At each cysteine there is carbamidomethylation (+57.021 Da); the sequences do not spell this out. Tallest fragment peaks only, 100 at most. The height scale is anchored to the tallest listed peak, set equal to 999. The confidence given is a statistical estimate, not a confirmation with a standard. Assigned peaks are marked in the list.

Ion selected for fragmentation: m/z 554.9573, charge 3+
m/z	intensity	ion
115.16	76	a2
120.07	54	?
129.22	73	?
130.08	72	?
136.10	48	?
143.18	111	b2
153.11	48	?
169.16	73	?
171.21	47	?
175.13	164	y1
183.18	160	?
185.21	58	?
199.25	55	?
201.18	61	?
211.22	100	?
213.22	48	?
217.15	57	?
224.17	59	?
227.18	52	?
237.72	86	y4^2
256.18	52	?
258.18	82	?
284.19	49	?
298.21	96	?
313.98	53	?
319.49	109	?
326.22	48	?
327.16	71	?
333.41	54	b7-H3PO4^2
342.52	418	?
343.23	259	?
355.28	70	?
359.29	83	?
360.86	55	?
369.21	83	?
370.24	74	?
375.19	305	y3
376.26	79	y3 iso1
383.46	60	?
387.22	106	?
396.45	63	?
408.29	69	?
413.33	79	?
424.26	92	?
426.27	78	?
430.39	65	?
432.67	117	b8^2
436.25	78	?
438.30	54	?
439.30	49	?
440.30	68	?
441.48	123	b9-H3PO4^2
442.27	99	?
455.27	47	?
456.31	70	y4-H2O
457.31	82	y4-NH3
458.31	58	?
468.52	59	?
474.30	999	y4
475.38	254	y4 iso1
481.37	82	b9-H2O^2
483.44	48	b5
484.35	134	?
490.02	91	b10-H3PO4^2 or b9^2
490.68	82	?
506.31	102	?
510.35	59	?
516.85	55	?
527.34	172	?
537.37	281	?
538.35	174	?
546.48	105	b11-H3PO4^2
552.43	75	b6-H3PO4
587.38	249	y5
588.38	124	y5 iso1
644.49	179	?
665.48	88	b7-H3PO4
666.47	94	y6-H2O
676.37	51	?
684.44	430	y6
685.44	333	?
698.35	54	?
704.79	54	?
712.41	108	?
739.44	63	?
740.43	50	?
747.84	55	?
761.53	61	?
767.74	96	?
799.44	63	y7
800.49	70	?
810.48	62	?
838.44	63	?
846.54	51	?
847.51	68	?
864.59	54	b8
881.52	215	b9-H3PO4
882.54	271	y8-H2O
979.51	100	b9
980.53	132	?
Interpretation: AAARLS[Phospho]LTDPLVAER
Estimated probability: 0.85
Competing matches: AAARLSLT[Phospho]DPLVAER - 0.15
Modified residues: phosphorylation on S6
Elemental formula: C68H120N21O25P
Monoisotopic mass: 1661.8502 Da
Precursor mass error: -0.1 ppm
Explained intensity: 42%
Cleavages seen: 8 of 14
Source protein: Platelet glycoprotein Ib beta chain (GP1BB, P13224)
Measured neutral mass: 1661.850 Da

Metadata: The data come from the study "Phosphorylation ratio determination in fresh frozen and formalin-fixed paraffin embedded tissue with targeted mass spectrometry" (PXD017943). The sample analysed here came from Homo sapiens. Experimental condition: material: formalin-fixed paraffin-embedded brain tissue; clinical group: glioblastoma multiforme. Instrument = Orbitrap Fusion Lumos. MS2 resolution: low (0.5 m/z tolerance).